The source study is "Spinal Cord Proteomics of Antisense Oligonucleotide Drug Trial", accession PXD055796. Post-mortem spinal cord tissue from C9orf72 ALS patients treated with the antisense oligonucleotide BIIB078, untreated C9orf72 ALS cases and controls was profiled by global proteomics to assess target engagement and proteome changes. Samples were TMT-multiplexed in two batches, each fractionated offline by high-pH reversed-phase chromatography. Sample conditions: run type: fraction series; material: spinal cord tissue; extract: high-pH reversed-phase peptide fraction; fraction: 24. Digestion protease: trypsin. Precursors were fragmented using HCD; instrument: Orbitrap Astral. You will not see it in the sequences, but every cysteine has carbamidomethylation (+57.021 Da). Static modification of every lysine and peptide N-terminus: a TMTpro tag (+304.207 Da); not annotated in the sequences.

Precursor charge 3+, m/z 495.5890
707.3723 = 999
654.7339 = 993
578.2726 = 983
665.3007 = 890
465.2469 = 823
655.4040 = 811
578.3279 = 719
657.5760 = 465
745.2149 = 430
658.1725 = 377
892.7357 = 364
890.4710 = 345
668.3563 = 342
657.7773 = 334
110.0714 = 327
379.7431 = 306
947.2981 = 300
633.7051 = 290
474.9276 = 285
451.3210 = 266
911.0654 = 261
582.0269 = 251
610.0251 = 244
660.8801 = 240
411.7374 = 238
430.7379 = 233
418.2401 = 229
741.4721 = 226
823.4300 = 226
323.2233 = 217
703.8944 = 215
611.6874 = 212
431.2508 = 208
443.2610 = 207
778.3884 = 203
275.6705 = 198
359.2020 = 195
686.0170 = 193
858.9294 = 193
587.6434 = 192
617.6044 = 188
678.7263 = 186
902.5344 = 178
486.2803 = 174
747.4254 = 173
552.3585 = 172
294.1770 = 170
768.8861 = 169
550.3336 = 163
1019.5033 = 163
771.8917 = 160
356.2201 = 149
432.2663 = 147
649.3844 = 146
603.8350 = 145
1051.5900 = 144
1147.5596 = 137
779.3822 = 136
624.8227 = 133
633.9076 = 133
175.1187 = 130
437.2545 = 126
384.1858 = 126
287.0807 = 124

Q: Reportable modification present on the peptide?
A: No, nothing to report.

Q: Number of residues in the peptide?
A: Residues: 10.

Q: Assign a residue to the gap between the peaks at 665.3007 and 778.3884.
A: Gap 113.0877: leucine or isoleucine (L/I), residue mass 113.0841.

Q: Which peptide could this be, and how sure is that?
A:
#1 CIELSCGSVR	0.99

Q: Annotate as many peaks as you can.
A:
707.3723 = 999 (b3)
654.7339 = 993 (n/a)
578.2726 = 983 (y5)
665.3007 = 890 (y6)
465.2469 = 823 (b1)
655.4040 = 811 (n/a)
578.3279 = 719 (b2)
657.5760 = 465 (n/a)
745.2149 = 430 (n/a)
658.1725 = 377 (n/a)
892.7357 = 364 (n/a)
890.4710 = 345 (n/a)
668.3563 = 342 (n/a)
657.7773 = 334 (n/a)
110.0714 = 327 (n/a)
379.7431 = 306 (n/a)
947.2981 = 300 (n/a)
633.7051 = 290 (n/a)
474.9276 = 285 (n/a)
451.3210 = 266 (n/a)
911.0654 = 261 (n/a)
582.0269 = 251 (n/a)
610.0251 = 244 (n/a)
660.8801 = 240 (n/a)
411.7374 = 238 (n/a)
430.7379 = 233 (n/a)
418.2401 = 229 (y4)
741.4721 = 226 (n/a)
823.4300 = 226 (n/a)
323.2233 = 217 (n/a)
703.8944 = 215 (n/a)
611.6874 = 212 (n/a)
431.2508 = 208 (n/a)
443.2610 = 207 (n/a)
778.3884 = 203 (y7)
275.6705 = 198 (n/a)
359.2020 = 195 (n/a)
686.0170 = 193 (n/a)
858.9294 = 193 (n/a)
587.6434 = 192 (n/a)
617.6044 = 188 (n/a)
678.7263 = 186 (n/a)
902.5344 = 178 (n/a)
486.2803 = 174 (n/a)
747.4254 = 173 (n/a)
552.3585 = 172 (n/a)
294.1770 = 170 (n/a)
768.8861 = 169 (n/a)
550.3336 = 163 (a2)
1019.5033 = 163 (n/a)
771.8917 = 160 (n/a)
356.2201 = 149 (IEL internal)
432.2663 = 147 (n/a)
649.3844 = 146 (n/a)
603.8350 = 145 (n/a)
1051.5900 = 144 (n/a)
1147.5596 = 137 (n/a)
779.3822 = 136 (n/a)
624.8227 = 133 (n/a)
633.9076 = 133 (n/a)
175.1187 = 130 (y1)
437.2545 = 126 (a1)
384.1858 = 126 (n/a)
287.0807 = 124 (n/a)

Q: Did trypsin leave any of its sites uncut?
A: No missed cleavages.

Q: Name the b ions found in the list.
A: b1, b2 and b3.